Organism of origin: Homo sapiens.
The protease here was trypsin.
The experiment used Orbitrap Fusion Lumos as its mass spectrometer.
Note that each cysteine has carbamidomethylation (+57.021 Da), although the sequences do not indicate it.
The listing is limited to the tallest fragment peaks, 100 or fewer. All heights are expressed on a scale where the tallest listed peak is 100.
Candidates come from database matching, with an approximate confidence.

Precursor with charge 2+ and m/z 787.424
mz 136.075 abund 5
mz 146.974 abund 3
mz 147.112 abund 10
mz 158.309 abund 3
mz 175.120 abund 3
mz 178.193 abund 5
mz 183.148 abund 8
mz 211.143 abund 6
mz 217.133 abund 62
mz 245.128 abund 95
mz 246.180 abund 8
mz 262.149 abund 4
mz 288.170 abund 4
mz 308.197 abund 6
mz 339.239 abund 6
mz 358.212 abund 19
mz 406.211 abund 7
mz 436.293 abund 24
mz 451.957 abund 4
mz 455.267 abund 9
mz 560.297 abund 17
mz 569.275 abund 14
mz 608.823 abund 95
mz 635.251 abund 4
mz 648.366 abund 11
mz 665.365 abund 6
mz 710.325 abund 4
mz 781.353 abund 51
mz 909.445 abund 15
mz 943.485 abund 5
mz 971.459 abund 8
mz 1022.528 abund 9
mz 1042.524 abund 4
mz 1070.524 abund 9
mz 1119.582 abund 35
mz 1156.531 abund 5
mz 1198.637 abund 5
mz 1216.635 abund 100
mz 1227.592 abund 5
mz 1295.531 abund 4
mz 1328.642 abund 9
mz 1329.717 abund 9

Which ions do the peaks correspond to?
147.112 is y1 | 246.180 is y2 | 406.211 is y3 | 569.275 is y4 | 781.353 is y6 | 909.445 is y7 | 1022.528 is y8 | 1119.582 is y9 | 560.297 is y9++ | 1216.635 is y10 | 608.823 is y10++ | 1329.717 is y11 | 665.365 is y11++ | 245.128 is b2 | 358.212 is b3 | 455.267 is b4 | 1198.637 is y10-H2O | 217.133 is a2 | 183.148 is LP-CO internal | 211.143 is LP internal | 308.197 is LPP internal | 339.239 is PLK internal | 436.293 is PPLK internal | 635.251 is PDYCV internal | 648.366 is PPLKPD internal | 136.075 is imm(Y)

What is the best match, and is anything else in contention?
1) PFLPPLKPDYCVK: 0.99